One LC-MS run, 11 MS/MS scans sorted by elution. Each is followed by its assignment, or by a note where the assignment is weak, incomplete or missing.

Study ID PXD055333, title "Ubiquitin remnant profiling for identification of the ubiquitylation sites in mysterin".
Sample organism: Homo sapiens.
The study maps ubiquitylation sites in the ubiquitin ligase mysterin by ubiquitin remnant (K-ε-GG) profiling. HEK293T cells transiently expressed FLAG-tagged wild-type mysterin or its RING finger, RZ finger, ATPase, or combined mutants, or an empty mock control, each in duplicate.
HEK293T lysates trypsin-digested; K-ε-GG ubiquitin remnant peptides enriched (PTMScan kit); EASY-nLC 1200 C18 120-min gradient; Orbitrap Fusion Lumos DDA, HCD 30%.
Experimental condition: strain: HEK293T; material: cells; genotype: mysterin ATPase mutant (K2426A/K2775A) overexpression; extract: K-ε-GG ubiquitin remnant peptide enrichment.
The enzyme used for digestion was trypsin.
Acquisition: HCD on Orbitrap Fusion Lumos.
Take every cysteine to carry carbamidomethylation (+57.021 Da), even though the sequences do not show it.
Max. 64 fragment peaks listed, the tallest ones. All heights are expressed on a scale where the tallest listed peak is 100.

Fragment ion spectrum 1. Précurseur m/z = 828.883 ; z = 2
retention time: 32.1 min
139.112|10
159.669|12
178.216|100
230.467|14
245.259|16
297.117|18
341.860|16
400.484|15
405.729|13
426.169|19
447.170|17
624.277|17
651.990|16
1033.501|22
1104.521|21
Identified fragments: 1033.50: y9; 1104.52: y10 +A; 297.12: b3 +(pyro)-QGQ; 624.28: b6 +QQA
Leading candidate: (pyro)-QGQQQAGGDGK(gg)TEQK
Match confidence: about even

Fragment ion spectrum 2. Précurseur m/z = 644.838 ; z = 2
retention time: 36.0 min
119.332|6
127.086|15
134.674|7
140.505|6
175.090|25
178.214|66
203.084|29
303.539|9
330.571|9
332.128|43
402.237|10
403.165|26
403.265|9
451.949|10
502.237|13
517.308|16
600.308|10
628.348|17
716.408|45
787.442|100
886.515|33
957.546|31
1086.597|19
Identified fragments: 517.31: y4; 716.41: y6 +AQ; 787.44: y7 +A; 886.52: y8 +V; 957.55: y9 +A; 1086.60: y10 +E; 203.08: b2 +AM; 332.13: b3 +E; 403.17: b4 +A; 502.24: b5 +V; 628.35: y5-NH3; 600.31: y11-H2O^2+; 175.09: a2
Leading candidate: AMEAVAAQGK(gg)AK
Match confidence: highly likely
Alternative assignments: AMEAVAAQGKAK(gg) (less likely)
Too few site-determining ions to place the modification firmly.
Mods: a diglycine remnant of ubiquitin on K10

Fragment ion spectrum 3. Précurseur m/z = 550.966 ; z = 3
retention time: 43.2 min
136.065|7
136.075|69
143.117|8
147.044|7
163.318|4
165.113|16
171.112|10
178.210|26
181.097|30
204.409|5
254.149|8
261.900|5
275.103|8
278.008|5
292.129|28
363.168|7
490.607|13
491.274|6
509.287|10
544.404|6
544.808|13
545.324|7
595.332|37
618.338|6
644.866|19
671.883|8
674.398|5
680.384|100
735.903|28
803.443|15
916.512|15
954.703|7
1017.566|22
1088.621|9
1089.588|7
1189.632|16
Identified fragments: 674.40: y4; 803.44: y5 +E; 916.51: y6 +L; 1017.57: y7 +T; 509.29: y7^2+; 1088.62: y8 +A; 544.81: y8^2+; 595.33: y9^2+ +T; 644.87: y10^2+ +V; 680.38: y11^2+ +A; 292.13: b2 +YQ; 363.17: b3 +A; 671.88: y11-NH3^2+; 735.90: y12-NH3^2+; 275.10: b2-NH3; 143.12: internal AV-CO; 171.11: internal AV; 136.08: imm. Y
Leading candidate: YQAVTATLEEK(gg)RK
Match confidence: highly likely
Alternative assignments: YQAVTATLEEKRK(gg) (less likely)
Too few site-determining ions to place the modification firmly.
Mods: a diglycine remnant of ubiquitin on K11

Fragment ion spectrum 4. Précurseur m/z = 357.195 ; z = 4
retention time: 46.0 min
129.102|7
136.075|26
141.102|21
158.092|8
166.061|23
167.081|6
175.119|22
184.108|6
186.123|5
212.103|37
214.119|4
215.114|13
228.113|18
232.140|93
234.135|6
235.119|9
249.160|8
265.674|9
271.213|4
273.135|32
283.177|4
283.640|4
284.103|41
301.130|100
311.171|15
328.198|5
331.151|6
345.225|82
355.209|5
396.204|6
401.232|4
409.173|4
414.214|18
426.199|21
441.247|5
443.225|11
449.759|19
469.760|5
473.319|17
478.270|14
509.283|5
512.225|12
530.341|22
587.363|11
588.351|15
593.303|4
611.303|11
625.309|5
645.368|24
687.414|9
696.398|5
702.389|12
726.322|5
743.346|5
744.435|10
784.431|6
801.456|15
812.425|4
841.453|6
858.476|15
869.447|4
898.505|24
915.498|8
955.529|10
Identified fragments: 175.12: y1 +R; 232.14: y2 +G; 345.23: y3 +L; 587.36: y4 +K(gg); 702.39: y5 +D; 801.46: y6 +V; 401.23: y6^2+; 915.50: y7 +N; 414.21: b3 +IYH; 625.31: b5 +PN; 158.09: y1-NH3; 215.11: y2-NH3; 328.20: y3-NH3; 784.43: y6-NH3; 396.20: b3-H2O; 249.16: a2; 311.17: internal PNV; 426.20: internal PNVD; 512.23: internal YHPN; 136.08: imm. Y
Leading candidate: IYHPNVDK(gg)LGR
Match confidence: almost certain
Mods: a diglycine remnant of ubiquitin on K8
Taxon: Homo sapiens

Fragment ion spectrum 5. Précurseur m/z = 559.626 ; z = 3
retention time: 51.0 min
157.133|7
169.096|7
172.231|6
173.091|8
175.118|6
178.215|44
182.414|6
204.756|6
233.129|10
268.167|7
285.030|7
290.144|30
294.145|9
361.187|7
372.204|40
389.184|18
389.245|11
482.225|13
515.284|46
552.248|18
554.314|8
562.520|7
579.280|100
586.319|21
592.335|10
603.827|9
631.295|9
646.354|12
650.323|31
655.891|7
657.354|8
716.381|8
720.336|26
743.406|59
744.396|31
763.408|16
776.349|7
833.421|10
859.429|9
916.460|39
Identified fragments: 389.25: y2 +K(gg)K; 646.35: y4 +EQ; 743.41: y5 +P; 372.20: y5^2+; 389.18: b3 +PYQ; 552.25: b4 +Y; 720.34: b6 +PA; 833.42: b7 +L; 554.31: y9-H2O^2+; 631.30: b5-H2O; 916.46: b8-H2O; 233.13: a2; 361.19: a3
Leading candidate: PYQYPALTPEQK(gg)K
Match confidence: highly likely
Alternative assignments: PYQYPALTPEQKK(gg) (less likely)
Too few site-determining ions to place the modification firmly.
Mods: a diglycine remnant of ubiquitin on K12
Taxon: Homo sapiens

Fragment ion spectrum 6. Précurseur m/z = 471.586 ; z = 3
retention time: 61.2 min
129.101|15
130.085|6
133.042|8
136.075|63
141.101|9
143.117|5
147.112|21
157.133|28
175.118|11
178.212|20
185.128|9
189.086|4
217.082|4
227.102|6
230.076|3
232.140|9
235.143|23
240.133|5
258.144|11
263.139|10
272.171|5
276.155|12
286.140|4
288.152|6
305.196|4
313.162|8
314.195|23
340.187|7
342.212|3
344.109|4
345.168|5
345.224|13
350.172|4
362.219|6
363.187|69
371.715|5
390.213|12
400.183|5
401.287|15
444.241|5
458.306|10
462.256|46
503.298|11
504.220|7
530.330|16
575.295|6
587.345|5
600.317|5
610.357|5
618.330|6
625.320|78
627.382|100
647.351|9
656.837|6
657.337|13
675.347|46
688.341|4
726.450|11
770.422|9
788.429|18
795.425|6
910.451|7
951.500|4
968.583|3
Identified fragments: 147.11: y1 +K; 276.16: y2 +E; 363.19: y3 +S; 462.26: y4 +V; 625.32: y5 +Y; 313.16: y5^2+; 795.43: y7 +GI; 910.45: y8 +D; 390.21: b2 +K(gg)F; 503.30: b3 +L; 618.33: b4 +D; 675.35: b5 +G; 788.43: b6 +I; 951.50: b7 +Y; 129.10: y1-H2O; 130.09: y1-NH3; 258.14: y2-H2O; 444.24: y4-H2O; 600.32: b4-H2O; 657.34: b5-H2O; 770.42: b6-H2O; 362.22: a2; 647.35: a5; 189.09: internal SE-CO; 217.08: internal SE; 235.14: internal YV-CO; 263.14: internal YV; 286.14: internal LDG; 350.17: internal YVS; 136.08: imm. Y
Leading candidate: K(gg)FLDGIYVSEK
Match confidence: almost certain
Mods: a diglycine remnant of ubiquitin on K1
Taxon: Homo sapiens

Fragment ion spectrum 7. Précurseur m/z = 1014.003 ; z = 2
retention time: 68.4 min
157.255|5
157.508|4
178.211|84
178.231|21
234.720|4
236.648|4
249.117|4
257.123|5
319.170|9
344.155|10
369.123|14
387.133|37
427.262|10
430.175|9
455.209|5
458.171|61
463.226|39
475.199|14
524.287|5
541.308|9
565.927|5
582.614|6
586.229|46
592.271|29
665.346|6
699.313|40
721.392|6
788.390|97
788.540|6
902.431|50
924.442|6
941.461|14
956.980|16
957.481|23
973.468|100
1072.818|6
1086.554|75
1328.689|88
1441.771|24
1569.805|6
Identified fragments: 319.17: y3 +SGR; 463.23: y5 +GS; 592.27: y6 +E; 788.39: y8 +PV; 902.43: y9 +N; 973.47: y10 +A; 1086.55: y11 +I; 1328.69: y12 +K(gg); 1441.77: y13 +I; 721.39: y13^2+; 387.13: b4; 458.17: b5 +A; 586.23: b6 +Q; 699.31: b7 +I; 369.12: b4-H2O; 430.18: a5; 257.12: internal GAQ; 344.16: internal SGAQ; 541.31: internal K(gg)IAN
Leading candidate: (pyro)-QMSGAQIK(gg)IANPVEGSSGR
Match confidence: almost certain
Mods: cyclisation to pyroglutamate on the N-terminus and a diglycine remnant of ubiquitin on K8
Taxon: Homo sapiens

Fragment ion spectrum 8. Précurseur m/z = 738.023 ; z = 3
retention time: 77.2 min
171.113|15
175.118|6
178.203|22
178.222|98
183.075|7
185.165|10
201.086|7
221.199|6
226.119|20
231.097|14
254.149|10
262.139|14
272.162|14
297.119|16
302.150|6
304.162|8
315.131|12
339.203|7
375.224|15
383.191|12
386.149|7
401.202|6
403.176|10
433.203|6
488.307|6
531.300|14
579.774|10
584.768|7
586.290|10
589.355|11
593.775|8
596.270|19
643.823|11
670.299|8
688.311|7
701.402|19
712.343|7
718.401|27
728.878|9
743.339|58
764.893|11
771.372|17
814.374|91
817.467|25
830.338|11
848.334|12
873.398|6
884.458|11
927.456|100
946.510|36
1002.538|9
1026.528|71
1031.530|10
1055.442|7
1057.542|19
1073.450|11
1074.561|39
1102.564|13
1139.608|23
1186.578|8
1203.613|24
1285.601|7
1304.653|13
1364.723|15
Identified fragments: 175.12: y1 +R; 304.16: y2 +E; 433.20: y3 +E; 596.27: y4 +Y; 743.34: y5 +F; 814.37: y6 +A; 927.46: y7 +I; 1026.53: y8 +V; 1139.61: y9 +I; 1364.72: y11 +PQ; 201.09: b2 +EA; 315.13: b3 +N; 688.31: b5 +MK(gg); 848.33: b6 +C; 1073.45: b8 +PQ; 593.78: b9^2+ +I; 1285.60: b10 +V; 183.08: b2-H2O; 297.12: b3-H2O; 670.30: b5-H2O; 830.34: b6-H2O; 1055.44: b8-H2O; 584.77: b9-H2O^2+; 226.12: internal PQ; 339.20: internal PQI; 386.15: internal CPQ; 403.18: internal K(gg)C
Leading candidate: EANMK(gg)CPQIVIAFYEER
Match confidence: almost certain
Mods: a diglycine remnant of ubiquitin on K5
Taxon: Homo sapiens

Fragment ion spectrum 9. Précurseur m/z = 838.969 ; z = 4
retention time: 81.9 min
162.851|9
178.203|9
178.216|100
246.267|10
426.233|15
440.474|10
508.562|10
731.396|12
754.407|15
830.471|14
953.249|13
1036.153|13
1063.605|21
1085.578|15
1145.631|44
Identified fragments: 830.47: y7; 1145.63: y20^2+; 754.41: b6; 426.23: b7^2+ +P; 1063.61: b9 +LV
Leading candidate: VRLPCQPLVPGPELRPSAAELK(gg)LEALTQR
Match confidence: about even

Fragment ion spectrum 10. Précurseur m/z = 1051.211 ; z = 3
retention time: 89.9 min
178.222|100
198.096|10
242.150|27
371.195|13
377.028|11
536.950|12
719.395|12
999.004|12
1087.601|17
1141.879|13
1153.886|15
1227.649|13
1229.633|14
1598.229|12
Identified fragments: 719.40: y7; 1087.60: y11; 1227.65: y22^2+; 242.15: b2 +LQ; 371.20: b3 +E
Leading candidate: LQEVLDYLTNSASLQM(ox)K(gg)SPAITATLEGK
Match confidence: about even

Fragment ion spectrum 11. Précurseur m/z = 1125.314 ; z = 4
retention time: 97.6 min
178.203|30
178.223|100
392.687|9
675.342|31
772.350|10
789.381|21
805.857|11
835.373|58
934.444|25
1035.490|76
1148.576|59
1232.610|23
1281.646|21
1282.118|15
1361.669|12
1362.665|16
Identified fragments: 675.34: y6; 835.37: y7 +C; 934.44: y8 +V; 1035.49: y9 +T; 1148.58: y10 +I; 789.38: b8
Leading candidate: IMGESSLAPGTLPKPSVK(gg)FEQSDLEAFYNVITVCGTNEVR
Match confidence: less likely
Alternative assignments: IMGESSLAPGTLPK(gg)PSVKFEQSDLEAFYNVITVCGTNEVR (less likely)
Too few site-determining ions to place the modification firmly.